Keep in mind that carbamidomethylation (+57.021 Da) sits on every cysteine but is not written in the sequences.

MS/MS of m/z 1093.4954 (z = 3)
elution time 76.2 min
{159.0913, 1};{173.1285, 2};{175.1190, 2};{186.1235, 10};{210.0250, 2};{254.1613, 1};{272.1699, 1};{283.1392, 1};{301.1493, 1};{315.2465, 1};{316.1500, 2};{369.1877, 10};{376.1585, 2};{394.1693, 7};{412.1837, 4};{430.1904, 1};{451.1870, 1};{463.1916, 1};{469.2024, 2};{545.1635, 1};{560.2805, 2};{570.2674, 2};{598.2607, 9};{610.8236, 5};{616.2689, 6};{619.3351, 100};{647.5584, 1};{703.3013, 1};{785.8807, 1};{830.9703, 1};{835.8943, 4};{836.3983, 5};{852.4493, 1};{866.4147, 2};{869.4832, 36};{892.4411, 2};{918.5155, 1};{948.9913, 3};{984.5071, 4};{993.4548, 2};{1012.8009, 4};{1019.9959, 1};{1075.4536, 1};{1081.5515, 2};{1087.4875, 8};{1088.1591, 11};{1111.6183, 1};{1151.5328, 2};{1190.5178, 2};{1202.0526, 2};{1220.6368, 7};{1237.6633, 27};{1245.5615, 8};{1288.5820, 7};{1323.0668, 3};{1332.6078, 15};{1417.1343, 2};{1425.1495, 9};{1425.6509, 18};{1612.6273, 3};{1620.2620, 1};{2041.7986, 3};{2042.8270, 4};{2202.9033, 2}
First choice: EDGKWSSSTDCELITCGDPRDPLVSSPNR
Match probability: 90%
Other possibilities: -
Modifications: only the fixed ones; Chemical formula: C134H212N40O52S2; Bonds covered: 11 of 28; From protein: Coagulation factor XIII B chain isoform X1 (LOC106560552, A0ABM3CBD8); Location: 324-352; Species: Salmo salar; Observed mass: 3277.464 Da; Order not shown by the fragments: E1-K4, S7-E12, T15-D18, P19-R20, P22-V24, S25-N28
What each peak is:
- 175.1190: y1
- 560.2805: y5
- 869.4832: y8
- 984.5071: y9
- 1237.6633: y11
- 619.3351: y11 2+
- 835.8943: y15 2+
- 892.4411: y16 2+
- 948.9913: y17 2+
- 1288.5820: y23 2+
- 1425.1495: y25 2+
- 430.1904: b4
- 616.2689: b5
- 703.3013: b6
- 2041.7986: b18
- 369.1877: y3-NH3
- 852.4493: y8-NH3
- 1220.6368: y11-NH3
- 610.8236: y11-NH3 2+
- 412.1837: b4-H2O
- 598.2607: b5-H2O
- 1075.4536: b10-H2O
- 1087.4875: precursor-H2O 3+
- 186.1235: int. GK
- 254.1613: int. PR
- 301.1493: int. DGK
- 159.0913: imm W
- 836.3983: y15 2+ M+1
- 1425.6509: y25 2+ M+1

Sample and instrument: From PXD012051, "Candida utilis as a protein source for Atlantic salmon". This sample is of Salmo salar origin. Recorded for this sample: material: blood plasma. Cleavage enzyme: trypsin. The instrument was Q Exactive.